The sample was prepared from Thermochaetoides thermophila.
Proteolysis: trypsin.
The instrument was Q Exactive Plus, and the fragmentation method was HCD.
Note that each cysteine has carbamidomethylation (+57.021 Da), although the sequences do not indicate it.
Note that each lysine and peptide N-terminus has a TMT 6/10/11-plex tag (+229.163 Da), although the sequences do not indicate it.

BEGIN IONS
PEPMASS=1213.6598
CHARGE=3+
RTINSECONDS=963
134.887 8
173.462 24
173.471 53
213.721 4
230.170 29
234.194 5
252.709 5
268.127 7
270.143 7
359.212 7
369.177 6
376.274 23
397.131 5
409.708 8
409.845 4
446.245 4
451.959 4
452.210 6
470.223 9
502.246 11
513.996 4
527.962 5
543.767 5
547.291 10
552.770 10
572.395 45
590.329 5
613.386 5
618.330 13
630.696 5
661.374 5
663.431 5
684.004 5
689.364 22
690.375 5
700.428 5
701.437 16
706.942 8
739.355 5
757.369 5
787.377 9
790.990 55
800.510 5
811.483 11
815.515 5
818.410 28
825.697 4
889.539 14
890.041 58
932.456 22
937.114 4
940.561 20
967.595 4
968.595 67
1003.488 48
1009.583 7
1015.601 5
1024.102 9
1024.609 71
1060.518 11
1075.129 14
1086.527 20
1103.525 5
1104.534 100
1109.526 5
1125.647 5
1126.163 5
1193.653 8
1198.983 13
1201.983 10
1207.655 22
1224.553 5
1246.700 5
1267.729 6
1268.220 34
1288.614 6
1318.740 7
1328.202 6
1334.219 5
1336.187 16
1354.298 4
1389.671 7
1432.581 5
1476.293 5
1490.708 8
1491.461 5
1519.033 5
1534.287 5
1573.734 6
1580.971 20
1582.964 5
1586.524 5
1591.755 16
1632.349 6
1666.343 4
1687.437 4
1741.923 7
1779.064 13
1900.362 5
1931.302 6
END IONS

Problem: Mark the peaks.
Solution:
m/z 1104.53: b_9
m/z 1024.61: y_16²⁺
m/z 968.60: y_7
m/z 890.04: y_13²⁺
m/z 790.99: y_11²⁺
m/z 1003.49: b_8
m/z 572.40: y_3
m/z 1268.22: y_21²⁺
m/z 230.17: tag ion
m/z 818.41: b_6
m/z 376.27: y_1
m/z 689.36: b_5
m/z 932.46: b_7
m/z 1207.66: p-H2O³⁺
m/z 940.56: y_14²⁺
m/z 1580.97: y_11
m/z 1086.53: b_9-H2O
m/z 701.44: y_4
m/z 1591.76: b_14
m/z 1336.19: b_23²⁺
m/z 1075.13: y_17²⁺
m/z 618.33: b_4
m/z 1779.06: y_13
m/z 811.48: int PTPASK
m/z 547.29: b_3
m/z 1490.71: b_13
m/z 706.94: y_9²⁺
m/z 270.14: int ATP
m/z 1389.67: b_12
m/z 1318.74: y_22²⁺
m/z 359.21: b_1
m/z 1632.35: b_29²⁺
m/z 1288.61: b_11
m/z 1573.73: b_14-H2O
m/z 800.51: y_5
m/z 1125.65: y_18²⁺
m/z 590.33: a_4
m/z 1015.60: y_16-H2O²⁺
m/z 1534.29: b_27²⁺
m/z 663.43: y_8²⁺
m/z 613.39: int PASK
m/z 661.37: a_5
m/z 446.25: b_2

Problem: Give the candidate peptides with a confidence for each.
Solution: ESTAAENATPSTTTPATPTPASKPAVEPVK [confident, 99%]

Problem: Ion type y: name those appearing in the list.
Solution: y1, y3, y4, y5, y7, y8, y9, y11, y13, y14, y16, y17, y18, y21 and y22.